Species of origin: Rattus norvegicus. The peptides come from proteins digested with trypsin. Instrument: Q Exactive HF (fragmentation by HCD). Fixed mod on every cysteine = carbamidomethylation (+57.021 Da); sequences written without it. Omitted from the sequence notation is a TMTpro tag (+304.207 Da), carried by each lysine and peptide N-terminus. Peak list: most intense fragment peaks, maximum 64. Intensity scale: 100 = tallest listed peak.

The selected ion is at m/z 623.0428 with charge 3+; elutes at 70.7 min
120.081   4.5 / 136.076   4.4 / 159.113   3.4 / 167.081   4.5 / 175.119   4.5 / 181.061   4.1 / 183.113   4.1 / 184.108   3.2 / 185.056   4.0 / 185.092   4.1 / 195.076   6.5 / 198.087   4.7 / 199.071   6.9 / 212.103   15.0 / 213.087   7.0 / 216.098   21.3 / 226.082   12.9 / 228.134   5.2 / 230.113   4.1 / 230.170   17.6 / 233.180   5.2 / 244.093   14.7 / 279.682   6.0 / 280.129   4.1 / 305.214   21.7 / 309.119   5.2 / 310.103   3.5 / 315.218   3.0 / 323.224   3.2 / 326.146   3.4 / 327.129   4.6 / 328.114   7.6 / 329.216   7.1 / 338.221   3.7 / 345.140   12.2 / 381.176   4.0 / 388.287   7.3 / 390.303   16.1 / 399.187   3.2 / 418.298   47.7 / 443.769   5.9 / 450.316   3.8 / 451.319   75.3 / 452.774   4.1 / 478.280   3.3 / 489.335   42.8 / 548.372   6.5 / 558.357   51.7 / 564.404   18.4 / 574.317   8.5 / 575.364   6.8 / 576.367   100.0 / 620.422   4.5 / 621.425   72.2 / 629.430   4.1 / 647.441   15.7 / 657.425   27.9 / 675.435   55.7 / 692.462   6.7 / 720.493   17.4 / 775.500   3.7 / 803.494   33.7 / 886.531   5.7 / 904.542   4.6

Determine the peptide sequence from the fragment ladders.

The precursor's neutral mass is 1866.107 Da, given m/z 623.0428 and charge 3+.

Take water plus a proton (19.018) as the start and read the y series from the C-terminus:
y1 451.319: +432.301 = K(+304.21)
y2 564.404: +113.085 = L/I
y3 621.425: +57.021 = G
y4 720.493: +99.068 = V
What remains between the final y ion and the whole peptide (MH+)? 1146.62 = an unresolved gap

b series from the N-terminal end, starting value H+ (1.007):
b1 418.298: +417.291 = L/I with the terminal +304.21
b2 489.335: +71.037 = A
b3 576.367: +87.032 = S
b4 675.435: +99.068 = V
b5 803.494: +128.059 = Q
b6 904.542: +101.048 = T

The complement of y 720.493 lies 243.09 from b 904.542: a mass that would fit D + Q, or E + N, or G + W

These steps get as far as LASVQT[243.09]VGLK, leaving the gaps open. Read L as L or I.

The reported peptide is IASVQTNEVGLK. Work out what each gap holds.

The gap of 243.09 is NE, calculated 243.086.
Total: 1866.107 Da calculated, 1866.107 Da from the precursor.

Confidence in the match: high, 99%
Marked peaks: {"451.319": "y1 +K", "564.404": "y2 +L", "621.425": "y3 +G", "720.493": "y4 +V", "418.298": "b1 +I", "489.335": "b2 +A", "576.367": "b3 +S", "675.435": "b4 +V", "803.494": "b5 +Q", "904.542": "b6 +T", "558.357": "b3-H2O", "657.425": "b4-H2O", "886.531": "b6-H2O", "390.303": "a1", "548.372": "a3", "647.441": "a4", "775.500": "a5", "198.087": "TN-H2O internal", "212.103": "QT-H2O internal", "216.098": "TN internal", "226.082": "NE-H2O internal", "228.134": "VQ internal", "230.113": "QT internal", "244.093": "NE internal", "327.129": "TNE-H2O internal", "345.140": "TNE internal", "305.214": "tag ion"}